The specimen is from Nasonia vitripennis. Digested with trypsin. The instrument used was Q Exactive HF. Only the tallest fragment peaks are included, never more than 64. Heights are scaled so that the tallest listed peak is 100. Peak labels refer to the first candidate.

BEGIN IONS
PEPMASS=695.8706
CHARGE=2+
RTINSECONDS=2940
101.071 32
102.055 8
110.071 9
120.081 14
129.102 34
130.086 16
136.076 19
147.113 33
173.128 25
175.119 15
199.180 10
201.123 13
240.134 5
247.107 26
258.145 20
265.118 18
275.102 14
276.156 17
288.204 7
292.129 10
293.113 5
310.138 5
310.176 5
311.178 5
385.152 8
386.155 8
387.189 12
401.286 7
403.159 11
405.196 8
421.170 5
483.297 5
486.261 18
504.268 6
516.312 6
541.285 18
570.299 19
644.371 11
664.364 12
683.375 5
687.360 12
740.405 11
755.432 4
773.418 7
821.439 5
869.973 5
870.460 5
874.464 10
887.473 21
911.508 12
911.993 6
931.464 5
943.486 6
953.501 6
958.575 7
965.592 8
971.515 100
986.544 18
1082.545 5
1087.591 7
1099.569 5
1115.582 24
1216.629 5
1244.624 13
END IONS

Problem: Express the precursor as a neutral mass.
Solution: From (m/z − 1.00728) × 2 we get 1389.727 Da.

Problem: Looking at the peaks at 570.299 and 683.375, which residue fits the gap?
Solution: It works out to 113.076, which fits leucine or isoleucine (L/I) (residue mass 113.084).

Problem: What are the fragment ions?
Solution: 147.113 = y1, 276.156 = y2, 405.196 = y3, 504.268 = y4, 821.439 = y7, 570.299 = b5, 683.375 = b6, 740.405 = b7, 887.473 = b8, 986.544 = b9, 1115.582 = b10, 1244.624 = b11, 129.102 = y1-H2O, 130.086 = y1-NH3, 258.145 = y2-H2O, 387.189 = y3-H2O, 486.261 = y4-H2O, 1216.629 = y11-H2O, 1087.591 = a10, 687.360 = prec-NH3++, 101.071 = Imm-Q, 102.055 = Imm-E, 120.081 = Imm-F

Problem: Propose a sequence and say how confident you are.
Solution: RGLQDIGFVEEK 0.99
Apparently also in the isolation window: EYQPTEQDILR, charge 2, m/z 696.34; its peaks: 175.119 = y1, 288.204 = y2, 293.113 = b2, 401.286 = y3, 421.170 = b3, 516.312 = y4, 644.371 = y5, 773.418 = y6, 874.464 = y7, 971.515 = y8, 1099.569 = y9